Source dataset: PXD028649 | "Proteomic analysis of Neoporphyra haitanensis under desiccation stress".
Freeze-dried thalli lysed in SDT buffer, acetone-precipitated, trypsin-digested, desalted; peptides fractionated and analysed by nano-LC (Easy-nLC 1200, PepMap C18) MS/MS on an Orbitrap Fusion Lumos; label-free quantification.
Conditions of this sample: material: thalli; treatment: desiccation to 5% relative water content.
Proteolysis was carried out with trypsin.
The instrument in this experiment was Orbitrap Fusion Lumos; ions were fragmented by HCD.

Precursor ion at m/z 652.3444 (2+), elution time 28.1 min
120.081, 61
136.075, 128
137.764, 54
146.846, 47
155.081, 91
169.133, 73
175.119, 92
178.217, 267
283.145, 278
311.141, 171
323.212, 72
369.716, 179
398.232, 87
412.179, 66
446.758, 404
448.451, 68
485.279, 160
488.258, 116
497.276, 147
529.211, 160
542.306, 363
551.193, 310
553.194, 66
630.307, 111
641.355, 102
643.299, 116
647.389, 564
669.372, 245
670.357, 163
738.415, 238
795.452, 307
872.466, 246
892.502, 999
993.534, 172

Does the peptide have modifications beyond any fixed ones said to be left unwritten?
No, there is none to report.

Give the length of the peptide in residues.
A total of 13 residues.

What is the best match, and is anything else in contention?
- FYTPGPVGPAAAR | very high

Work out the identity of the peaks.
mz,ion
120.08,imm F
136.08,imm Y
155.08,internal-PG
175.12,y1
283.15,a2
311.14,b2
369.72,y8(2+)
398.23,y9(2+)
412.18,b3
446.76,y10(2+)
485.28,y5
497.28,y11(2+)
542.31,y6
738.42,y8
795.45,y9
892.50,y10
993.53,y11

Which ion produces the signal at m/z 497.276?
m/z 497.276: y11(2+), the last 11 residues (TPGPVGPAAAR), charge 2+.